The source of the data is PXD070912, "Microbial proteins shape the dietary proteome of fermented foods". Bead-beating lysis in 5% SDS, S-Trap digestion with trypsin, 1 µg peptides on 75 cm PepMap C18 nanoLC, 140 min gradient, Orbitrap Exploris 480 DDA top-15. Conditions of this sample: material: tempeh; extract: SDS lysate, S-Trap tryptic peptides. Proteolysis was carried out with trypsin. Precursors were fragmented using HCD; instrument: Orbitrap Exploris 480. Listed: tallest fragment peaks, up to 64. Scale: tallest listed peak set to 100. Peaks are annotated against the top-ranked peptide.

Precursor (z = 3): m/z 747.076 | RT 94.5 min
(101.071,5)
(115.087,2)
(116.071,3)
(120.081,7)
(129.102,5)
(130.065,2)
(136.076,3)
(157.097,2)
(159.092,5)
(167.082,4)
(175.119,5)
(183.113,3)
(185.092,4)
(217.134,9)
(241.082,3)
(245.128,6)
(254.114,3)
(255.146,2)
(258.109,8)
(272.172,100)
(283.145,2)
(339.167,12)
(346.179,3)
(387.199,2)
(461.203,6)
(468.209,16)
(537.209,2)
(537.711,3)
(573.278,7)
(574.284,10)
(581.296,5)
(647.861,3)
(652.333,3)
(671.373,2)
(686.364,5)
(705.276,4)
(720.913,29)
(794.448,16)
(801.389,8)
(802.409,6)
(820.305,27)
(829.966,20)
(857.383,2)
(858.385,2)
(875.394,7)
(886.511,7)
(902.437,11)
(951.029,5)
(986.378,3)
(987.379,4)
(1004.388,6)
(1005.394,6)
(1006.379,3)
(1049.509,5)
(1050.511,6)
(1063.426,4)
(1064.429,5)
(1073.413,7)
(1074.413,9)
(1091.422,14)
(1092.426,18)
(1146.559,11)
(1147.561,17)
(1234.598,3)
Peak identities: immonium Q 101.071 | immonium F 120.081 | y1-H2O 129.102 | a2 183.113 | b3 339.167 | b4 468.209 | b5 581.296 | b6 652.333 | y13^2+ 720.913 | y14^2+ 794.448 | y15^2+ 829.966 | y16^2+ 886.511 | y17^2+ 951.029
Assignment: [-17.0265]-QVQELAFPGSAQDVERLLKK (confidence 90%)
Elemental formula: C100H163N27O31; Bond coverage: 5 of 19; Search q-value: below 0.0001; Observed mass: 2238.206 Da
Apparently also in the isolation window: SRDWC[+57.0215]DPSSPFTDLWDPR [z=3] - y1 175.119 | y2 272.172 | y3 387.199 | y4 573.278 | y5 686.364 | b5 705.276 | y6 801.389 | b6 820.305 | y7 902.437 | b8 1004.388 | y8 1049.509 | b9 1091.422 | y9 1146.559